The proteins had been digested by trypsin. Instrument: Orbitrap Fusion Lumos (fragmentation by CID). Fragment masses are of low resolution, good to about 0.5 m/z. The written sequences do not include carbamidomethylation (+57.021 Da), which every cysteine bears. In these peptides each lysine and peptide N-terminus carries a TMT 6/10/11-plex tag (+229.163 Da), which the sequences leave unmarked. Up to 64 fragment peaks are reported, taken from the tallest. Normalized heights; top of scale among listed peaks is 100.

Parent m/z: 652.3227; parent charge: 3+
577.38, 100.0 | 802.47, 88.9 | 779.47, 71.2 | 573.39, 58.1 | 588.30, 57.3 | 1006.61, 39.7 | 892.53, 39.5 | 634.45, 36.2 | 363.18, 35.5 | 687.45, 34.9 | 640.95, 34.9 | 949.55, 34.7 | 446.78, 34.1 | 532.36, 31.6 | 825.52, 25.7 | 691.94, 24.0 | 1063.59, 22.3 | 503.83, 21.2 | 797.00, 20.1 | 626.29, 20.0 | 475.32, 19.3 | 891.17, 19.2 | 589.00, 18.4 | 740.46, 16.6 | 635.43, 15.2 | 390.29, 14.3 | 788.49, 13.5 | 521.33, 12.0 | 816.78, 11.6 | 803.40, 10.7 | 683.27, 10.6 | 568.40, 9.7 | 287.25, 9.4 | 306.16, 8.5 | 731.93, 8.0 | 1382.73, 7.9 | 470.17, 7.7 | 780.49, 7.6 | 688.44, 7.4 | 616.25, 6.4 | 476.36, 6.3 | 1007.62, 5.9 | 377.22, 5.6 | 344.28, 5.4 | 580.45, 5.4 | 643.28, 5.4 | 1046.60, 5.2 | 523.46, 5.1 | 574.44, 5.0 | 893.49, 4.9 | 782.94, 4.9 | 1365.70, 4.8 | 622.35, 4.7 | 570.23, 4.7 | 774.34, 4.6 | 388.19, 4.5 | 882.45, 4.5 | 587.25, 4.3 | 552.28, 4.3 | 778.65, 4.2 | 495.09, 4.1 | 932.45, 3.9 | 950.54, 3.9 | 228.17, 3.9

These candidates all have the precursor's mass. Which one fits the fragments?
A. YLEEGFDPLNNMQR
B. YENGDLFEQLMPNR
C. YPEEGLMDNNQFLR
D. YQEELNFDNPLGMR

Best fit: D
Matched ions (b and y): 2 for A, 1 for B, 0 for C and 18 for D.

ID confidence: 99%
Fragment ions:
m/z 287.25: y5++
m/z 306.16: y2
m/z 344.28: y6++
m/z 363.18: y3
m/z 390.29: b4++
m/z 446.78: b5++
m/z 475.32: y8++
m/z 503.83: b6++
m/z 521.33: b2
m/z 523.46: y9-H2O++
m/z 532.36: y9++
m/z 568.40: b7-H2O++
m/z 573.39: y5
m/z 574.44: y5 isotope
m/z 577.38: b7++
m/z 589.00: y10++
m/z 622.35: a3
m/z 687.45: y6
m/z 688.44: y6 isotope
m/z 691.94: b9++
m/z 740.46: b10++
m/z 779.47: b4
m/z 780.49: b4 isotope
m/z 797.00: b11++
m/z 802.47: y7
m/z 803.40: y7 isotope
m/z 825.52: b12++
m/z 891.17: b13++
m/z 892.53: b5
m/z 893.49: b5 isotope
m/z 949.55: y8
m/z 950.54: y8 isotope
m/z 1006.61: b6
m/z 1007.62: b6 isotope
m/z 1046.60: y9-NH3
m/z 1063.59: y9
m/z 1365.70: b9-NH3
m/z 1382.73: b9